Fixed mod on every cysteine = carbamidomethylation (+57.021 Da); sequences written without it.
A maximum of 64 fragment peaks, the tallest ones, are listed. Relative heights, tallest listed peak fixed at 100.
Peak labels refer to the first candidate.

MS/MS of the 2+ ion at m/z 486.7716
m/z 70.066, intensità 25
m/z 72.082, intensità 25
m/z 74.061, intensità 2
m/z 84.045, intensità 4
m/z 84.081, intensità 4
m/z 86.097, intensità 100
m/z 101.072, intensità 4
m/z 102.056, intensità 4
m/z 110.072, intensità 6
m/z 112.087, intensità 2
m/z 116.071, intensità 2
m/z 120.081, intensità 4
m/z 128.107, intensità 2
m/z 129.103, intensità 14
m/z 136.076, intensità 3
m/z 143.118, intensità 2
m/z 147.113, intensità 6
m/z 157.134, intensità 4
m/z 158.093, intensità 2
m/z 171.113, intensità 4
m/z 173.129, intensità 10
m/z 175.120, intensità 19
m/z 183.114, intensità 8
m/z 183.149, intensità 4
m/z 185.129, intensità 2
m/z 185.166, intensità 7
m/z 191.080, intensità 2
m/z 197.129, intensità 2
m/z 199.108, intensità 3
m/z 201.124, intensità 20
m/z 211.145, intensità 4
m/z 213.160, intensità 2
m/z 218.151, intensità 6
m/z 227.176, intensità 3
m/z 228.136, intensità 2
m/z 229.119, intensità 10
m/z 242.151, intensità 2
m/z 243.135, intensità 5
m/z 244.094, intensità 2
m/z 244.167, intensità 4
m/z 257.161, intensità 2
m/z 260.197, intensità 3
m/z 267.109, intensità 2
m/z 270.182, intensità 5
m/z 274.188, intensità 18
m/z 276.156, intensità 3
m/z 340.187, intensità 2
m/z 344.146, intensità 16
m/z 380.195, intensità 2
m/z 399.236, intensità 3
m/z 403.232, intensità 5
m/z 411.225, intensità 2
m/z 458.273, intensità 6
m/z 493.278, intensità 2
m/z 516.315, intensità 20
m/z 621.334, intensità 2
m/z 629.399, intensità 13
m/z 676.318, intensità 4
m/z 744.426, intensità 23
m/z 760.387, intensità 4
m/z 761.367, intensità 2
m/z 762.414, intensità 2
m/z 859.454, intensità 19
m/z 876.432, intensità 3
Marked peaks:
- 175.120: y1 +R
- 274.188: y2 +V
- 403.232: y3 +E
- 516.315: y4 +L
- 629.399: y5 +I
- 744.426: y6 +D
- 859.454: y7 +D
- 229.119: b2 +LD
- 344.146: b3 +D
- 158.093: y1-NH3
- 257.161: y2-NH3
- 201.124: a2
- 227.176: int(IL)
- 243.135: int(LE)
- 72.082: immonium V
- 84.045: immonium E-H2O
- 86.097: immonium L/I
- 102.056: immonium E
- 112.087: immonium R-NH3
Proposed sequence: LDDILEVR - confident
Modified residues: none
Formula: C42H73N11O15
Calculated mass: 971.5288 Da
Explained intensity: 63%
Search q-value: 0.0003
Residues whose order the peaks leave open: none

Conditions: The sample was prepared from Streptomyces rimosus subsp. rimosus. Recorded for this sample: material: cells. The protease used was trypsin. Source instrument: Q Exactive HF. Processing: isotope clusters collapsed and converted to charge 1; other peaks left as measured.